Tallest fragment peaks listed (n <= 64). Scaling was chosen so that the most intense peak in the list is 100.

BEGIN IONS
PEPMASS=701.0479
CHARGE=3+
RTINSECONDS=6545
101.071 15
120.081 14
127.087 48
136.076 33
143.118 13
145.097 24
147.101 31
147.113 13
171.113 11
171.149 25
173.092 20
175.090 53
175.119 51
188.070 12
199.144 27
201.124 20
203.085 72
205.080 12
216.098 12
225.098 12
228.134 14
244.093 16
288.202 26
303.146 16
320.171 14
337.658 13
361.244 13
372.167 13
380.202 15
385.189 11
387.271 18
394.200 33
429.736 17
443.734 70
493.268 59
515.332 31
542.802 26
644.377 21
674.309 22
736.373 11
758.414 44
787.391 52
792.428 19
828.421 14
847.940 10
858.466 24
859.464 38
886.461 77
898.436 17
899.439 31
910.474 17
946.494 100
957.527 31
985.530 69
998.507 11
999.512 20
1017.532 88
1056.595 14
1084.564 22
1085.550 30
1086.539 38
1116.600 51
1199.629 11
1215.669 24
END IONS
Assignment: YRPPC[+57.0215]LVVVASTNEQVLR
Probability correct: 0.99
Modifications: carbamidomethylation on C5 | Theoretical neutral mass: 2100.1150 Da | Precursor mass error: +3.3 ppm | Share of listed intensity explained: 64% | Protein match: Pyruvate kinase (CHLRE_05g234700v5, A0A2K3DST4) | Residues: 583-600 | Measured neutral mass: 2100.122 Da | Order not shown by the fragments: Y1-R2, P3-C5
Peaks accounted for:
m/z 175.119: y1
m/z 288.202: y2
m/z 387.271: y3
m/z 515.332: y4
m/z 644.377: y5
m/z 758.414: y6
m/z 859.464: y7
m/z 946.494: y8
m/z 1017.532: y9
m/z 1116.600: y10
m/z 1215.669: y11
m/z 320.171: b2
m/z 674.309: b5
m/z 337.658: b5++
m/z 787.391: b6
m/z 394.200: b6++
m/z 886.461: b7
m/z 443.734: b7++
m/z 985.530: b8
m/z 493.268: b8++
m/z 542.802: b9++
m/z 303.146: b2-NH3
m/z 858.466: a7
m/z 957.527: a8
m/z 143.118: internal VA-CO
m/z 171.113: internal VA
m/z 171.149: internal VV-CO
m/z 199.144: internal VV
m/z 216.098: internal TN
m/z 228.134: internal QV
m/z 244.093: internal NE
m/z 101.071: immonium Q
m/z 136.076: immonium Y

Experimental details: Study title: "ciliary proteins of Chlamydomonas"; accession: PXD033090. The sample material stems from Chlamydomonas reinhardtii. Sample details: strain: 21gr (CC-1690, mt+); genotype: wild type; material: cilia. Cleavage enzyme: trypsin. Data were collected with HCD fragmentation on Q Exactive HF.